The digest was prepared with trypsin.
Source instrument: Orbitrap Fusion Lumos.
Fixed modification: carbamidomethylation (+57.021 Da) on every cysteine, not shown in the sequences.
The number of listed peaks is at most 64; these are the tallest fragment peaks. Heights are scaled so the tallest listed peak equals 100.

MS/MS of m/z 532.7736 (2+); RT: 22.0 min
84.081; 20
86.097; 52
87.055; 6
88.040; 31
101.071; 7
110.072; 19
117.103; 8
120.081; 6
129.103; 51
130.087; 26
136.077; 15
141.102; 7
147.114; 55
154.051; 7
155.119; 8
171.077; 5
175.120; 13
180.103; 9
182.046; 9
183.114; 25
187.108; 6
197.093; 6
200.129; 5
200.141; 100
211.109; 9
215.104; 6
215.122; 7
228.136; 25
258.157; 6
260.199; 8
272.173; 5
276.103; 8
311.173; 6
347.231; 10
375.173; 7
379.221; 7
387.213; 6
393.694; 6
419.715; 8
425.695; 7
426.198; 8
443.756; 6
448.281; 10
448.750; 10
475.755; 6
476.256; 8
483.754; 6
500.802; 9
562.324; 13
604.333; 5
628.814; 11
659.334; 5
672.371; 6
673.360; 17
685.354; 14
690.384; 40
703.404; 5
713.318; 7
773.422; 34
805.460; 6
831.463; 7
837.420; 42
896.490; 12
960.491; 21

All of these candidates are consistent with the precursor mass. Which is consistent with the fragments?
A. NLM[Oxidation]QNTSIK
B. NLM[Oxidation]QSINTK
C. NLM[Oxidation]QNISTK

A

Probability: 0.99
Identified fragments: {"y1": 147.114, "y2": 260.199, "y3": 347.231, "y4": 448.281, "y5": 562.324, "y6": 690.384, "y7": 837.420, "y8^2+": 475.755, "b2": 228.136, "b3": 375.173, "y1-H2O": 129.103, "y1-NH3": 130.087, "y6-H2O": 672.371, "y6-NH3": 673.360, "y7-CH4SO": 773.422, "y8-CH4SO^2+": 443.756, "b2-NH3": 211.109, "b3-CH4SO": 311.173, "a1": 87.055, "a2": 200.141, "int M[Oxidation]Q": 276.103, "imm K-NH3": 84.081, "imm L/I": 86.097, "imm Q": 101.071, "y8^2+ isotope": 476.256}